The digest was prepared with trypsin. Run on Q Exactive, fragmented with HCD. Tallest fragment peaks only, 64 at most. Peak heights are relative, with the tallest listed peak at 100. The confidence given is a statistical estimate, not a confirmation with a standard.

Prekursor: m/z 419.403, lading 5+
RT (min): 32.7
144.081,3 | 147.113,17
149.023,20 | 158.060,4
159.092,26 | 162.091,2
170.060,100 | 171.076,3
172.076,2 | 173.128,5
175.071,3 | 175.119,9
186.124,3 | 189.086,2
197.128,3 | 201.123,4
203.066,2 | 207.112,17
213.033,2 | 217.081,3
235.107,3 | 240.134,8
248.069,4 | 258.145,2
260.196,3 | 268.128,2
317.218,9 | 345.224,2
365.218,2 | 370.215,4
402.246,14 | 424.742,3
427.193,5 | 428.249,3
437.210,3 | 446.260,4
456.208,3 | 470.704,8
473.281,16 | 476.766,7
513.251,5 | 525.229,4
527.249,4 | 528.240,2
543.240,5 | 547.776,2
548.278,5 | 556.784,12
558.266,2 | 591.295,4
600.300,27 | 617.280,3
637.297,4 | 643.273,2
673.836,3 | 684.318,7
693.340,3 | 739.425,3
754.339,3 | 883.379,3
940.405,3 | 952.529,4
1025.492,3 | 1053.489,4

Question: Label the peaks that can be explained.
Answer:
m/z 147.11: y1
m/z 159.09: imm. W
m/z 260.20: y2
m/z 317.22: y3
m/z 370.22: y6 2+
m/z 427.19: b3-NH3
m/z 428.25: y4-H2O
m/z 437.21: HEGL internal
m/z 446.26: y4
m/z 476.77: y8 2+
m/z 528.24: b4-NH3
m/z 547.78: y9-H2O 2+
m/z 548.28: y9-NH3 2+
m/z 556.78: y9 2+
m/z 591.30: y10-H2O 2+
m/z 600.30: y10 2+
m/z 643.27: b5-NH3
m/z 673.84: y11 2+
m/z 739.43: y6
m/z 952.53: y8

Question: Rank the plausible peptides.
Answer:
* WEKTDSFSC[Carbamidomethyl]NVRHEGLK (confident)

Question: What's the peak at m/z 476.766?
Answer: The peak at m/z 476.766 is the ion y8 2+, which here means the last 8 residues (NVRHEGLK), charge 2+.

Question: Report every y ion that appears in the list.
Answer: y1, y2, y3, y4, y6, y8, y9, y10 and y11.

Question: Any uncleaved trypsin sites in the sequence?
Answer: No cut occurred after K3 and R12, so the count is 2.